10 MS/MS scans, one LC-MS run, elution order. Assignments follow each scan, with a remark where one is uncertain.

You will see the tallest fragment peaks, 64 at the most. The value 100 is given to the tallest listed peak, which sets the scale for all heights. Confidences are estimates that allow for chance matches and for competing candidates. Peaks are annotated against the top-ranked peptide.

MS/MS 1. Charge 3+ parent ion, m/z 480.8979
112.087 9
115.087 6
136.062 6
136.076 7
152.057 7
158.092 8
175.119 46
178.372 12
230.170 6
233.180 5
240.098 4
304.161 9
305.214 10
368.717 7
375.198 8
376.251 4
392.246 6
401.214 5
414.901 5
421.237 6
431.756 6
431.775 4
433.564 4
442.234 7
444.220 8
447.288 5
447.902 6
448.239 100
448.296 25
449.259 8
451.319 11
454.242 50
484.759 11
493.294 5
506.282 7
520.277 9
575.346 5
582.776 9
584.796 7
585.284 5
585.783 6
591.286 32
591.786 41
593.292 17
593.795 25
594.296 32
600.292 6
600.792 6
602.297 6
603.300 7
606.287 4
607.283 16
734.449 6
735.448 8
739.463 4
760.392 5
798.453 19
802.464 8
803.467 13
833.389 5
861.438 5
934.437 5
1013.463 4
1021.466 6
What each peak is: 112.087 Imm-R-NH3 | 136.076 Imm-Y | 158.092 y1-NH3 | 175.119 y1 | 304.161 y2 | 305.214 whole tag | 368.717 b4++ | 375.198 y3 | 392.246 b1 | 444.220 y4-H3PO4 | 448.239 prec-H3PO4+++ | 484.759 b6-H3PO4++ | 493.294 b2 | 520.277 b7-H3PO4++ | 584.796 b8-H3PO4++ | 607.283 y5-H3PO4
Call: (tmtpro)-STSRYS(ph)AER
Certainty: very strong, 99%
Formula: C50[13C]7H95N16[15N]2O23P
From protein: BCLAF1 and THRAP3 family member 3 (Bclaf3, A2AG58)
Residues: 440-448

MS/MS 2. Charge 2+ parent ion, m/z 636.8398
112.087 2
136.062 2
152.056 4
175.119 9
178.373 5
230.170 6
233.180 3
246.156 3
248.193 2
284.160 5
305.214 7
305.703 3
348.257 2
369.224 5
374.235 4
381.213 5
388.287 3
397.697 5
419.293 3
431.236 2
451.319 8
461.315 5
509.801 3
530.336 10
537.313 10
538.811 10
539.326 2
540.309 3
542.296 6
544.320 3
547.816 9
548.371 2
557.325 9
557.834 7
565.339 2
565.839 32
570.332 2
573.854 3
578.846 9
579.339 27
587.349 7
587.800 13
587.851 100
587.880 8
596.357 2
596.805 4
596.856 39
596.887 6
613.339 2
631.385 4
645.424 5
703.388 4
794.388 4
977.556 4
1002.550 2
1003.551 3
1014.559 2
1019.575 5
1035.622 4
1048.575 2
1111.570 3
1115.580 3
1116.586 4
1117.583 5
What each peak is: 112.087 Imm-R-NH3 | 175.119 y1 | 305.214 whole tag | 431.236 y5 | 461.315 b1 | 544.320 y6 | 587.851 prec-H3PO4++ | 613.339 y7-H3PO4 | 631.385 b3-H3PO4
Call: (tmtpro)-RTS(ph)LAGAGR
Certainty: strong, 90%
Could also be: (tmtpro)-RT(ph)SLAGAGR - very weak, 10%
The site of the modification is ambiguous.
Formula: C43[13C]7H91N16[15N]2O18P
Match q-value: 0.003
From protein: Myosin-binding protein C, cardiac-type (Mybpc3, O70468)
Residues: 271-279

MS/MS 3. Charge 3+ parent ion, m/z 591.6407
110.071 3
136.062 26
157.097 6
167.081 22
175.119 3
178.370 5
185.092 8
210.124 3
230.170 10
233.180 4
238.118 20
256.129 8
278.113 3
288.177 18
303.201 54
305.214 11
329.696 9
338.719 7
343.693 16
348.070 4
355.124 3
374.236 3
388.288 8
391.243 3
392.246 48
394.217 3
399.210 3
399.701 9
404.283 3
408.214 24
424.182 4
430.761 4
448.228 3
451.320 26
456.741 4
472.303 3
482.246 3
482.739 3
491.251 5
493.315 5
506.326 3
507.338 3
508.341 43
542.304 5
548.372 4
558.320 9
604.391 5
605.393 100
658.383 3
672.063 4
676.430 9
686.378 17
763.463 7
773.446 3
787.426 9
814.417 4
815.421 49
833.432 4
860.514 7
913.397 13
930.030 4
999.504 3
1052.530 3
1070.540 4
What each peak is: 157.097 internal-PS-CO | 167.081 internal-PS-H2O | 185.092 internal-PS | 238.118 internal-PSA-H2O | 256.129 internal-PSA | 303.201 y3++ | 305.214 whole tag | 338.719 y4++ | 392.246 b1 | 430.761 y6++ | 451.320 y1 | 508.341 y2 | 558.320 b3-H3PO4 | 605.393 y3 | 676.430 y4 | 686.378 b4-H3PO4 | 763.463 y5 | 815.421 b5-H3PO4 | 860.514 y6 | 913.397 b5 | 999.504 b7-H3PO4 | 1070.540 b8-H3PO4
Call: (tmtpro)-SPS(ph)QEPSAPGK(tmtpro)
Certainty: very strong, 98%
Formula: C61[13C]14H124N15[15N]4O27P
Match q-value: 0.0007
From protein: Eukaryotic translation initiation factor 3 subunit B (Eif3b, Q8JZQ9)
Residues: 88-98

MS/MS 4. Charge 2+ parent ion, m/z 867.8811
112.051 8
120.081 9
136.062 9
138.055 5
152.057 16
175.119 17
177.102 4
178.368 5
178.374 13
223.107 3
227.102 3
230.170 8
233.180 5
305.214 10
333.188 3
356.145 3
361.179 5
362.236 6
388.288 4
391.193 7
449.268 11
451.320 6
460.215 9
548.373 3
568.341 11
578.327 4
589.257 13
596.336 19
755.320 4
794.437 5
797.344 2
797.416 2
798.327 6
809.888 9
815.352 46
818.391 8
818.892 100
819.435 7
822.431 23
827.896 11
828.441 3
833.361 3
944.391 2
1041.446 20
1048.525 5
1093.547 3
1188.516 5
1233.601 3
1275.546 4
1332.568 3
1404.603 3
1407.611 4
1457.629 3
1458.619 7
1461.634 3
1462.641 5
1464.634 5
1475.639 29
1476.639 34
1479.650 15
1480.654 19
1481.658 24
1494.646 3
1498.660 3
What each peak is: 120.081 Imm-F | 175.119 y1 | 227.102 internal-PE | 305.214 whole tag | 356.145 internal-EPE | 362.236 b1 | 391.193 y3 | 449.268 b2 | 460.215 y4-H3PO4 | 568.341 a3 | 578.327 b3-H2O | 589.257 y5-H3PO4 | 596.336 b3 | 794.437 a5 | 815.352 y7-H3PO4 | 818.892 prec-H3PO4++ | 822.431 b5 | 944.391 y8-H3PO4 | 1041.446 y9-H3PO4 | 1048.525 b7 | 1188.516 y10-H3PO4 | 1275.546 y11-H3PO4
Call: (tmtpro)-GSFPEPEES(ph)SER
Certainty: strong, 95%
Formula: C64[13C]7H109N16[15N]2O30P
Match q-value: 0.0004
From protein: Latent-transforming growth factor beta-binding protein 4 (Ltbp4, Q8K4G1)
Residues: 1549-1560

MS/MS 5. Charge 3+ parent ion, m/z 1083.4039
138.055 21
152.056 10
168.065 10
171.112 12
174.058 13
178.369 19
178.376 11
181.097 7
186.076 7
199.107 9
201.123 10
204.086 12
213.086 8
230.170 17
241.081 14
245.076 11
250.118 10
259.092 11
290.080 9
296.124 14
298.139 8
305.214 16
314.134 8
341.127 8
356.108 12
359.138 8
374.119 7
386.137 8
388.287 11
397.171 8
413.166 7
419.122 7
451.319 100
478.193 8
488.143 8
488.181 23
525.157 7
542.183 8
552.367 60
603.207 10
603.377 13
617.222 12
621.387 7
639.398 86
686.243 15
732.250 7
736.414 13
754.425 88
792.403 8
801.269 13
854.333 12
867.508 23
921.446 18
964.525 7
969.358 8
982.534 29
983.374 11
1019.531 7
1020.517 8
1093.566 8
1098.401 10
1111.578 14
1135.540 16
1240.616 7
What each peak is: 171.112 internal-PT-CO | 174.058 b1 | 181.097 internal-PT-H2O | 199.107 internal-PT | 213.086 internal-DP | 241.081 internal-EE-H2O | 245.076 internal-ED | 259.092 internal-EE | 290.080 internal-C(cam)E | 296.124 internal-DPT-H2O | 298.139 internal-PAE | 305.214 whole tag | 314.134 internal-DPT | 341.127 internal-PTC(cam)-H2O | 356.108 internal-EED-H2O | 359.138 internal-PTC(cam) | 374.119 internal-EED | 386.137 b3 | 413.166 internal-PAED | 419.122 internal-C(cam)EE | 451.319 y1 | 488.181 internal-PTC(cam)E | 552.367 y2 | 617.222 internal-PTC(cam)EE | 621.387 y3-H2O | 639.398 y3 | 736.414 y4-H2O | 754.425 y4 | 867.508 y5 | 964.525 y6-H2O | 982.534 y6 | 1093.566 y7-H2O | 1111.578 y7 | 1240.616 y8
Call: (ac)-MDPTC(cam)EES(ph)PAEDS(ph)NNEEEDLDSTK(tmtpro)
Certainty: weak, 50%
Could also be: (ac)-MDPT(ph)C(cam)EES(ph)PAEDSNNEEEDLDSTK(tmtpro) - very weak, 35%; something else - very weak, 15%
The site of the modification is ambiguous.
From protein: WD repeat-containing protein 55 (Wdr55, Q9CX97)
Residues: 1-24

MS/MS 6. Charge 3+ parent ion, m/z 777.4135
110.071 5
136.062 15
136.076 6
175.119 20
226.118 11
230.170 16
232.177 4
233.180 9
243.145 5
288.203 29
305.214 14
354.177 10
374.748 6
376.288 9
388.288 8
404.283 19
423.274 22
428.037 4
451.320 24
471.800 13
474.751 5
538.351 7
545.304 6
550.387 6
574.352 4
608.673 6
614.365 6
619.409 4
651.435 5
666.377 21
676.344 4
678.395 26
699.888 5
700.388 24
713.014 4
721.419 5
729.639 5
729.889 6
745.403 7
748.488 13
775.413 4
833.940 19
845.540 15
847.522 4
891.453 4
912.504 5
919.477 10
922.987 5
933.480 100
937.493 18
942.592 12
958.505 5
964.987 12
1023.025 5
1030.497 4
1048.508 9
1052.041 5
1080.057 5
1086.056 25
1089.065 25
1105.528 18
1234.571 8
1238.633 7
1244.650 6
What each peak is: 305.214 whole tag | 374.748 y4++ | 423.274 y5++ | 451.320 y1 | 471.800 y6++ | 550.387 y2 | 574.352 b3-H3PO4 | 651.435 y3 | 721.419 b4-H3PO4 | 748.488 y4 | 845.540 y5 | 937.493 b6-H3PO4 | 942.592 y6
Call: (tmtpro)-SLS(ph)FSEPQQPPPTVK(tmtpro)
Certainty: weak, 60%
Could also be: (tmtpro)-SLSFS(ph)EPQQPPPTVK(tmtpro) - very weak, 25%; (tmtpro)-S(ph)LSFSEPQQPPPTVK(tmtpro) - very weak, 15%
The site of the modification is ambiguous.
From protein: Zinc finger protein 395 (Zfp395, E9Q5N9)
Residues: 442-456

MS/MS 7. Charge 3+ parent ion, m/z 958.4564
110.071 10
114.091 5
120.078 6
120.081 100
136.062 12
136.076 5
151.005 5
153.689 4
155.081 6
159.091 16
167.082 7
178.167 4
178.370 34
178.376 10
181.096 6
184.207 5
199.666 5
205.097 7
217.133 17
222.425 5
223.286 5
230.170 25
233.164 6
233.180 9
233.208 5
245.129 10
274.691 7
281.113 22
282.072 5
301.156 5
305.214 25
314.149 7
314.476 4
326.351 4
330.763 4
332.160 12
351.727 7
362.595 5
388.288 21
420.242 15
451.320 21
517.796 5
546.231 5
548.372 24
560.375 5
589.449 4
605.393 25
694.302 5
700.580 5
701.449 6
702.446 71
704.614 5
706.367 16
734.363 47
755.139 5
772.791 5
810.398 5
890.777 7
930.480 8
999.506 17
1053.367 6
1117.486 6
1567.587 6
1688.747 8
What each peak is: 120.081 Imm-F | 155.081 internal-PG | 159.091 Imm-W | 217.133 internal-PF-CO | 245.129 internal-PF | 274.691 y2++ | 305.214 whole tag | 314.149 internal-PFS-H2O | 332.160 internal-PFS | 351.727 y4++ | 420.242 b1 | 451.320 y1 | 548.372 y2 | 605.393 y3 | 702.446 y4 | 706.367 a4 | 734.363 b4 | 930.480 b6 | 999.506 b7-H3PO4
Call: (tmtpro)-DQGEPVS(ph)PSEDEPFSWPGPK(tmtpro)
Certainty: moderate, 80%
Could also be: something else - very weak, 20%

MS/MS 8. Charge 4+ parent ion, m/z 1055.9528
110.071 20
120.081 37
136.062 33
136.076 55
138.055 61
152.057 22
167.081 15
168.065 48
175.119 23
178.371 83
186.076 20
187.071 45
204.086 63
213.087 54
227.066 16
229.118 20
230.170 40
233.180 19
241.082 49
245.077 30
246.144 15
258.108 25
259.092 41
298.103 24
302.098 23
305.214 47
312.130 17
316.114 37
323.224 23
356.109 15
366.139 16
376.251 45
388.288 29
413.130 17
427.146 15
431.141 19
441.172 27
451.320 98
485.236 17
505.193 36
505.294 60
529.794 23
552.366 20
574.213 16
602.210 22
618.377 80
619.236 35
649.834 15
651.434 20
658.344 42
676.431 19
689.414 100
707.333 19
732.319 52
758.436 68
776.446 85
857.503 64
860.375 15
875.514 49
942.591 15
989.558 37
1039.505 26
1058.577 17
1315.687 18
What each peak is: 136.076 Imm-Y | 229.118 y2-NH3 | 246.144 y2 | 298.103 internal-EGE-H2O | 302.098 internal-DEG | 305.214 whole tag | 316.114 internal-EGE | 376.251 b1 | 431.141 internal-EDEG | 485.236 y4-H2O | 505.193 internal-PDYE | 505.294 b2 | 618.377 b3 | 619.236 internal-PDYEN | 689.414 b4 | 732.319 internal-PDYENL | 758.436 b5-H2O | 776.446 b5 | 857.503 b6-H2O | 875.514 b6 | 989.558 b7 | 1058.577 b8-H3PO4 | 1315.687 b10-H3PO4
Call: (tmtpro)-AELASVNS(ph)QEVEDEGEEEGVDGEEAPDYENLQELN
Certainty: strong, 90%
Formula: C165[13C]7H264N41[15N]2O78P
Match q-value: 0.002
From protein: Linker for activation of T-cells family member 1 (Lat, O54957)
Residues: 208-242

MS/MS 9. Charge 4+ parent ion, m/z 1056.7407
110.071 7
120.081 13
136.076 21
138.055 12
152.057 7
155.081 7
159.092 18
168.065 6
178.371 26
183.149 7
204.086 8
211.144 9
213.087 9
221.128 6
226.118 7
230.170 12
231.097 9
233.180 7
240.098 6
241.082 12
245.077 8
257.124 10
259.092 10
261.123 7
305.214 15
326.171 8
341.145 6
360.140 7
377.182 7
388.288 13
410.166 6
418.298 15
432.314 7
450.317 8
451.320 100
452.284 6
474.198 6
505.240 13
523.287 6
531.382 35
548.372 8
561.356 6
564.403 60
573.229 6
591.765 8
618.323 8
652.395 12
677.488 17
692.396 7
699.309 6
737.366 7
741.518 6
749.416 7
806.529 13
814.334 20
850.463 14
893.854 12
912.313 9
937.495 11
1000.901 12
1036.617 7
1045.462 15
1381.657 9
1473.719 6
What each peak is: 136.076 Imm-Y | 305.214 whole tag | 326.171 internal-PLD | 341.145 internal-EPGG | 418.298 b1 | 451.320 y1 | 531.382 b2 | 652.395 y4 | 737.366 y15-H3PO4++ | 741.518 b4 | 1473.719 y15-H3PO4
Call: (tmtpro)-LIPLDEEC(cam)AMDETPYVETLEPGGSGGS(ph)PDGAGGSK(tmtpro)
Certainty: weak, 40%
Could also be: (tmtpro)-LIPLDEEC(cam)AMDETPYVETLEPGGS(ph)GGSPDGAGGSK(tmtpro) - very weak, 10%; something else - weak, 50%
The site of the modification is ambiguous.

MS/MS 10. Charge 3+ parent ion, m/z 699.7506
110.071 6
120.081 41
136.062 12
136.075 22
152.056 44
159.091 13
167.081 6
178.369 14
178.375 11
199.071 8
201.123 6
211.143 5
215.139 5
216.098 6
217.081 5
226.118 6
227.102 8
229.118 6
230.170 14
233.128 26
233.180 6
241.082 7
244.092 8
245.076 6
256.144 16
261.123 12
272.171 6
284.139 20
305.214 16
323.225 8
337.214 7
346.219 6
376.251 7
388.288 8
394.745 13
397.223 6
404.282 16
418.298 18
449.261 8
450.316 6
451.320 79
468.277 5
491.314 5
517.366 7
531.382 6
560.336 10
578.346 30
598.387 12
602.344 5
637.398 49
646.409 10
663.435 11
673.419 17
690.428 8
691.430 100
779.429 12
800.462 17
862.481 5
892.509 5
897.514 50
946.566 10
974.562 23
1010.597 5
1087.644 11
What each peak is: 136.075 Imm-Y | 159.091 Imm-W | 201.123 internal-SL | 211.143 internal-LP | 233.128 internal-PY-CO | 256.144 internal-PW-CO | 261.123 internal-PY | 284.139 internal-PW | 305.214 whole tag | 397.223 internal-LPW | 404.282 b1 | 449.261 y4++ | 451.320 y1 | 491.314 b2 | 560.336 b3-H2O | 578.346 b3 | 637.398 y2 | 663.435 a4 | 673.419 b4-H2O | 691.430 b4 | 800.462 y3 | 897.514 y4 | 946.566 a6 | 974.562 b6 | 1010.597 y5 | 1087.644 b7
Call: (tmtpro)-VSSLPWLLPYWK(tmtpro)
Certainty: very strong, 99%
Formula: C92[13C]14H159N17[15N]4O22
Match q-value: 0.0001
From protein: Isoamyl acetate-hydrolyzing esterase 1 homolog (Iah1, Q9DB29)
Residues: 221-232

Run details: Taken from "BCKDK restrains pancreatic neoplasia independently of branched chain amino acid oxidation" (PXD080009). The sample was taken from Mus musculus. Pancreas ground under liquid nitrogen, lysed with SDC, S-trap tryptic digestion, TMTpro 16-plex labelling, Fe-NTA phosphopeptide enrichment, nanoLC Orbitrap Fusion Lumos with FAIMS, DDA hrMS2. Experimental condition: material: pancreas tissue; extract: phosphopeptide enrichment (Fe-NTA). Protease for the digest: trypsin. Instrument: Orbitrap Fusion Lumos (fragmentation by HCD).